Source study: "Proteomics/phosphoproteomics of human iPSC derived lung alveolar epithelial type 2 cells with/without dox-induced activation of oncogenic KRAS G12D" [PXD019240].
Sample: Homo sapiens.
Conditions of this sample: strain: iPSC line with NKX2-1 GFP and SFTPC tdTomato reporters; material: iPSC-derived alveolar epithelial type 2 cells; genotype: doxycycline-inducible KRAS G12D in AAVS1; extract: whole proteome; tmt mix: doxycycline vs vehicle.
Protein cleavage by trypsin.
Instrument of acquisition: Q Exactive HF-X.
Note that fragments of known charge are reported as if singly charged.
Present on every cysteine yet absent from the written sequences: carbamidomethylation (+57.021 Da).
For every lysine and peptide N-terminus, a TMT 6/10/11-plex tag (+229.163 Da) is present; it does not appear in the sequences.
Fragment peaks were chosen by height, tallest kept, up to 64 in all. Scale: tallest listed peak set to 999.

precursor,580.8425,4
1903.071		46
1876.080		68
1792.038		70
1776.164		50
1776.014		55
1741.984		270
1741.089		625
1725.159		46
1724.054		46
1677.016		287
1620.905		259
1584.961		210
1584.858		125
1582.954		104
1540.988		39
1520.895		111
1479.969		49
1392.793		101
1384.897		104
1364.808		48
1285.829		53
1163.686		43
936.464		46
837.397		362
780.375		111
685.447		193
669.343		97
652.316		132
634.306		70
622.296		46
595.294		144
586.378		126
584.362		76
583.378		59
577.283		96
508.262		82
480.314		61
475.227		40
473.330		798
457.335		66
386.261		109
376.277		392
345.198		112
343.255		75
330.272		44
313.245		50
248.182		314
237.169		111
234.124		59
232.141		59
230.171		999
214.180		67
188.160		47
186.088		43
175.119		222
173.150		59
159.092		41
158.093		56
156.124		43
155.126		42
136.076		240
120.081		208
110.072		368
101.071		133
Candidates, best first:
1. DYSGQGVVKLDVQPK (confidence 99%)
Modified residues: only the fixed ones | Formula: C96[13C]12H177N22[15N]3O30 | Precursor mass error: +0.1 ppm | Share of listed intensity explained: 52% | Neutral mass: 2319.341 Da | Order not fixed by the main ion series: L10-D11, V12-Q13
Labelled peaks:
  101.071 immonium Q
  136.076 immonium Y
  230.171 cleaved tag
  237.169 y2^2+
  345.198 b1
  376.277 y1
  473.330 y2
  508.262 b2
  577.283 b3-H2O
  583.378 y3-H2O
  584.362 y3-NH3
  586.378 internal KLD
  595.294 b3
  634.306 b4-H2O
  652.316 b4
  685.447 internal VKLD
  780.375 b5
  837.397 b6
  936.464 b7
  1285.829 y7
  1384.897 y8
  1392.793 b9
  1540.988 y10
  1620.905 b11